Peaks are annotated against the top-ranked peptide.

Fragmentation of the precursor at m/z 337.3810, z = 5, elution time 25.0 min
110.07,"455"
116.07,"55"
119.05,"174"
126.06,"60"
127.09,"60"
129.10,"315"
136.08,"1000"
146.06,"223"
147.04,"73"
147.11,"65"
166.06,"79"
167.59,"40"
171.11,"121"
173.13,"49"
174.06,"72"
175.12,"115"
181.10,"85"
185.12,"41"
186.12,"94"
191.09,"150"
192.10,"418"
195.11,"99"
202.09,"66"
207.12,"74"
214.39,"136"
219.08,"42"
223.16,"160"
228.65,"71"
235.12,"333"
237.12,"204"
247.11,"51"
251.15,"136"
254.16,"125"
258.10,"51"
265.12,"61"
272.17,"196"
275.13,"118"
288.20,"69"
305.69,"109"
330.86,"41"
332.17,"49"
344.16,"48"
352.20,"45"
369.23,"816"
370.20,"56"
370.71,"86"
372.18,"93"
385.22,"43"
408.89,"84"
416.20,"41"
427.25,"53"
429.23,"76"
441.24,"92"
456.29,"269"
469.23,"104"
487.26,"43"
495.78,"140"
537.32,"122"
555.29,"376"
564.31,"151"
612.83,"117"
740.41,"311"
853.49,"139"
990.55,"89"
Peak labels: y1 +P 116.07, y2 +R 272.17, y3 +P 369.23, y3++ 185.12, y5 +GE 555.29, y7 +GK 740.41, y7++ 370.71, y8 +I 853.49, y8++ 427.25, y9 +H 990.55, y9++ 495.78, y9+++ 330.86, y10++ +H 564.31, y11++ +P 612.83, y11+++ 408.89, y12+++ +P 441.24, b2 +YT 265.12, y2-H2O 254.16, y3-NH3 352.20, y9-NH3++ 487.26, b2-H2O 247.11, b3-H2O 344.16, a2 237.12, IG internal 171.11, GK internal 186.12, PP internal 195.11, PH-CO internal 207.12, HI-CO internal 223.16, PH internal 235.12, HI internal 251.15, HH internal 275.13, PPH internal 332.17, PHH internal 372.18, PPPH internal 429.23, PPHH internal 469.23, immonium H 110.07, immonium Y 136.08
Candidate peptides:
1) YTPPPHHIGKGEPRP (prob. 0.99)
Molecular formula: C77H115N23O20
Mass error: -0.2 ppm
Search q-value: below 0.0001
Protein match: NADH dehydrogenase [ubiquinone] iron-sulfur protein 5 (NDUFS5, O43920)
Location: 92-106
Protein's organism: Homo sapiens
Observed mass: 1681.869 Da
Stretches of unproven order: Y1-T2, G9-K10, G11-E12

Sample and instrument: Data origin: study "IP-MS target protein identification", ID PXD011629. Sample details: material: SDS-PAGE gel band of immunoprecipitate; treatment: immunoprecipitation with monoclonal antibody; extract: antibody pull-down, in-gel digest. The protease here was trypsin. How were the ions fragmented? By HCD.